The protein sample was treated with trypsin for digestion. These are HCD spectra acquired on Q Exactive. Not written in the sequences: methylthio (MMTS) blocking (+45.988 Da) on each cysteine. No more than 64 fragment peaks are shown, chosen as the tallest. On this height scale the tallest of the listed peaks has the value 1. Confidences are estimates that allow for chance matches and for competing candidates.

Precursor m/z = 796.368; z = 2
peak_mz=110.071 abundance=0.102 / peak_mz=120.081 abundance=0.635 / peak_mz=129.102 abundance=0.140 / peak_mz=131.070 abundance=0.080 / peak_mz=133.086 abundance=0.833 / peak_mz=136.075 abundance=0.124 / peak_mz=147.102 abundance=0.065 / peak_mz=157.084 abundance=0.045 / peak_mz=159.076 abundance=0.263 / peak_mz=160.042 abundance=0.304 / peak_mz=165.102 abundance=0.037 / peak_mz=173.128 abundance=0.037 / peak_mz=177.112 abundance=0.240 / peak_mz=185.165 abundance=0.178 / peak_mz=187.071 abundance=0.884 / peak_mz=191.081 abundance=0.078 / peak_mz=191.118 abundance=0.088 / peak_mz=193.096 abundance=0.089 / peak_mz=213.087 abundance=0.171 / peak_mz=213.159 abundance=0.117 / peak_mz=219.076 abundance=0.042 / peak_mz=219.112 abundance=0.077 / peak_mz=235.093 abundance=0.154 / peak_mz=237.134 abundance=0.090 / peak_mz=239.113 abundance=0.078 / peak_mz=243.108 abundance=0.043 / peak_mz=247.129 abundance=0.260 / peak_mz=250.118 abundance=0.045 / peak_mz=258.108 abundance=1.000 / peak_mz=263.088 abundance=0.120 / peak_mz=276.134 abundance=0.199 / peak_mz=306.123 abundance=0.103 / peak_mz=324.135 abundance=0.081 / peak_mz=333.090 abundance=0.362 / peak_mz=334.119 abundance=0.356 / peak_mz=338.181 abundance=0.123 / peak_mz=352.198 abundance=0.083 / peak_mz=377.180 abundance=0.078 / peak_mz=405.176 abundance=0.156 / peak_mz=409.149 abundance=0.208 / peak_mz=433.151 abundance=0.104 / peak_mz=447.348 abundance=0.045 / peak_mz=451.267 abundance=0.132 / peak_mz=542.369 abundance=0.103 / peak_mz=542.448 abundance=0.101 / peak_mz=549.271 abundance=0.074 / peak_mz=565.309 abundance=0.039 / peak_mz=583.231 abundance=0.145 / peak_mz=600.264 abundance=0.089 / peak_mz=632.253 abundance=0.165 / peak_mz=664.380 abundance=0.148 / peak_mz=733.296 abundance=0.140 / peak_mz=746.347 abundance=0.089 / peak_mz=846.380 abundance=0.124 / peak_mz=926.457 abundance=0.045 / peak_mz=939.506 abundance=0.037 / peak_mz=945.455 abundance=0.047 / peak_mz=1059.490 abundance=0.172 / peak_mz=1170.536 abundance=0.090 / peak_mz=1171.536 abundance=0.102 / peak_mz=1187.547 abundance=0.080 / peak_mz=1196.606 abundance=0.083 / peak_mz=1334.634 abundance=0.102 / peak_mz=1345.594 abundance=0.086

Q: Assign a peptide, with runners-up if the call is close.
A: DAAFQNVLTHVCLD
Match probability: 99%

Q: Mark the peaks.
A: 258.108 = b3; 187.071 = b2; 120.081 = imm(F); 159.076 = a2; 247.129 = y2; 276.134 = int FQ; 185.165 = int VL-CO; 1059.490 = y9; 632.253 = y5; 405.176 = b4; 235.093 = int CL-CO; 733.296 = y6; 451.267 = int VLTH; 846.380 = y7; 338.181 = int THV; 263.088 = int CL; 213.159 = int VL; 1171.536 = y10-NH3 M+1; 110.071 = imm(H); 1334.634 = y11; 1170.536 = y10-NH3; 237.134 = int HV; 746.347 = b7; 191.118 = int AF-CO; 1345.594 = b12; 1196.606 = b11; 352.198 = int LTH; 1187.547 = y10; 239.113 = int TH; 377.180 = a4; 219.112 = int AF; 549.271 = b10 2+; 945.455 = y8; 243.108 = int QN